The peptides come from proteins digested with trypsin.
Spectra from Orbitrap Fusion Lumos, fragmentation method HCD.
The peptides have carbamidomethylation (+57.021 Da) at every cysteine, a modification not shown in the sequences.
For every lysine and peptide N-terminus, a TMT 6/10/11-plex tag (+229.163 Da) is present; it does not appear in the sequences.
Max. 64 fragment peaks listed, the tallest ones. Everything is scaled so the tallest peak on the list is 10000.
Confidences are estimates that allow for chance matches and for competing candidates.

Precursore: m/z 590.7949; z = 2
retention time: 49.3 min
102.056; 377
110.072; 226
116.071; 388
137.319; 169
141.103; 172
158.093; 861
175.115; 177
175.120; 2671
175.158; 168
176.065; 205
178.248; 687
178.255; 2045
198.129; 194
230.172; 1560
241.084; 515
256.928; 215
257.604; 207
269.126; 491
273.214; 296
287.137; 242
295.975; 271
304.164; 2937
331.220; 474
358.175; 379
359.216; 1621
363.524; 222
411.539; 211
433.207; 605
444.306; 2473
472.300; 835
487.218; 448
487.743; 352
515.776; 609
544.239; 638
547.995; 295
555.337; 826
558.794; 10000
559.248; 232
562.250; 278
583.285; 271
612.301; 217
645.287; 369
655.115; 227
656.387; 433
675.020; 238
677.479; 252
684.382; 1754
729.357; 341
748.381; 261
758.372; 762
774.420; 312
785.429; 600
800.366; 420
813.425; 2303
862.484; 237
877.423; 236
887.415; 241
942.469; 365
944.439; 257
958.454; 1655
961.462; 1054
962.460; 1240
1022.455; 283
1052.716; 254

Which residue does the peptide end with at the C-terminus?
Arginine, i.e. R.

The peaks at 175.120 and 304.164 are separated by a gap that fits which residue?
Between the peaks lies a gap of 129.044, matching glutamate (E), for which the residue mass is 129.043.

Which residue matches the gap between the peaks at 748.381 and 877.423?
A difference of 129.042 is observed; it matches glutamate (E), residue mass 129.043.

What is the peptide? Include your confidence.
  EIM(+15.99)EEER | near certain

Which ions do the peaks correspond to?
imm(E) = 102.056; y1-NH3 = 158.093; y1 = 175.120; intact tag = 230.172; y2-NH3 = 287.137; y2 = 304.164; a1 = 331.220; b1 = 359.216; y3 = 433.207; a2 = 444.306; b2 = 472.300; y4-H2O = 544.239; b3-CH4SO = 555.337; precursor-CH4SO++ = 558.794; y4 = 562.250; y5-CH4SO = 645.287; b4-CH4SO = 684.382; b4 = 748.381; y6-CH4SO = 758.372; b5-CH4SO = 813.425; b5 = 877.423; b6-CH4SO = 942.469

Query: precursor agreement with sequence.
The calculated m/z is 590.7895, so the error is +9.1 ppm.

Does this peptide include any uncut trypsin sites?
No, none.